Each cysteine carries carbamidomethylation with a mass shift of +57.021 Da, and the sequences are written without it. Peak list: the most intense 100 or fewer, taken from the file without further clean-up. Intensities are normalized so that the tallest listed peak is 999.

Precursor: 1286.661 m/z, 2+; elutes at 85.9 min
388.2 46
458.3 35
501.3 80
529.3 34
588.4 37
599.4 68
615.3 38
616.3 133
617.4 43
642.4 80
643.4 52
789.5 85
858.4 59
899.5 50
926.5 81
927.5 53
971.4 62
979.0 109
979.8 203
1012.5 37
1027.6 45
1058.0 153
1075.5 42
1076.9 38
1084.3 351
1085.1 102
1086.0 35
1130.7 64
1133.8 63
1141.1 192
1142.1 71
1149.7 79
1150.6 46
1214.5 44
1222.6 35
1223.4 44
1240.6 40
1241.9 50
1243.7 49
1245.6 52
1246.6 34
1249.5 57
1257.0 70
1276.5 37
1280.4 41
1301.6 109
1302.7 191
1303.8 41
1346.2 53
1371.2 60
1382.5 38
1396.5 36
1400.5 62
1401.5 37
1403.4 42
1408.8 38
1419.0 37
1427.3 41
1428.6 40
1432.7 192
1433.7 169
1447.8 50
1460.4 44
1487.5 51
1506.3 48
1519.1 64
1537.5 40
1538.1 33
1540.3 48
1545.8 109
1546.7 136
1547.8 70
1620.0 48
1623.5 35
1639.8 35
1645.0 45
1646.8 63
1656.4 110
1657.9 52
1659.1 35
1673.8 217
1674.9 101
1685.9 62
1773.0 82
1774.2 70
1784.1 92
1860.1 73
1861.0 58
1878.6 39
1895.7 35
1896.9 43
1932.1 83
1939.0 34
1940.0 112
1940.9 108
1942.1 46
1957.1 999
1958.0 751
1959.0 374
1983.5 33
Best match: KYNPIPSVQLMGNGFHFLAGEPR
Conf.: 99%
Runners-up: none in contention
Modified residues: none; Calculated monoisotopic mass: 2571.3056 Da; Intensity explained: 56%; Backbone bonds with an ion: 15 of 22; Protein: Complement component C6 (C6, P13671); Location: 183-205; Organism: Homo sapiens
Peaks accounted for: 388.2 is b3-H2O, 458.3 is y4, 529.3 is y5, 588.4 is a5, 599.4 is b5-NH3, 616.3 is b5, 617.4 is b5+i, 642.4 is y6, 789.5 is y7, 899.5 is b8, 926.5 is y8, 927.5 is y8+i, 979.0 is y18(2+), 1027.6 is b9, 1058.0 is b19(2+), 1084.3 is y20(2+), 1130.7 is y10, 1141.1 is y21(2+), 1301.6 is y12, 1432.7 is y13, 1433.7 is y13+i, 1545.8 is y14, 1646.8 is b15, 1673.8 is y15, 1674.9 is y15+i, 1773.0 is y16, 1774.2 is y16+i, 1784.1 is b16, 1860.1 is y17, 1861.0 is y17+i, 1939.0 is y18-H2O, 1940.0 is y18-NH3, 1940.9 is y18-NH3+i, 1957.1 is y18, 1958.0 is y18+i

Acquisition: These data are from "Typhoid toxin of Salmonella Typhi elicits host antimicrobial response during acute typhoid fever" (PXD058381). Organism: Homo sapiens. Plasma immunodepleted of 14 abundant proteins (MARS-14), acetone precipitated, S-Trap trypsin digestion; nanoLC (125 min gradient, C18) on Orbitrap Elite, label-free quantification with MaxQuant. The sample: material: blood plasma, immunodepleted of 14 abundant proteins. Digested with trypsin. Acquired on LTQ Orbitrap Elite with CID. Fragment masses are of low resolution, good to about 0.5 m/z.